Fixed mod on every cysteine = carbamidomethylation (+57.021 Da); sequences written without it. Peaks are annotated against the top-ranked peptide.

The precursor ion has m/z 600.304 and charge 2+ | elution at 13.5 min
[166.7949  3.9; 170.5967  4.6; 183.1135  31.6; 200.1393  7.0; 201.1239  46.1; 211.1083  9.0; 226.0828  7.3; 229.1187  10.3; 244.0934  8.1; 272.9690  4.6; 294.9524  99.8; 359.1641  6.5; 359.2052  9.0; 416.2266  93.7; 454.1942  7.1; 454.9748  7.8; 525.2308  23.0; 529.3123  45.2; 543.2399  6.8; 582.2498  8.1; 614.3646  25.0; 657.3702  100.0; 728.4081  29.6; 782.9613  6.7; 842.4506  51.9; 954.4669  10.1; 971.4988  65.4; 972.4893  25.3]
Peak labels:
  359.21 y3
  416.23 y4
  529.31 y5
  657.37 y7
  728.41 y8
  842.45 y9
  971.50 y10
  229.12 b2
  543.24 b5
  954.47 y10-NH3
  211.11 b2-H2O
  454.19 b4-H2O
  525.23 b5-H2O
  582.25 b6-H2O
  201.12 a2
  226.08 int EN-H2O
  244.09 int EN
Best match: Q(+0.98)VENAGAIGPSR [0.99]
Matched intensity: 70%
Source protein: Septin-9 (SEPTIN9, Q9UHD8)
Location: 118-129
Species: Homo sapiens
Observed mass: 1198.593 Da
Stretches of unproven order: Q1-V2, G6-A7, P10-R12

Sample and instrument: Species of origin: Homo sapiens. Proteins were digested with trypsin. The method of fragmentation was HCD.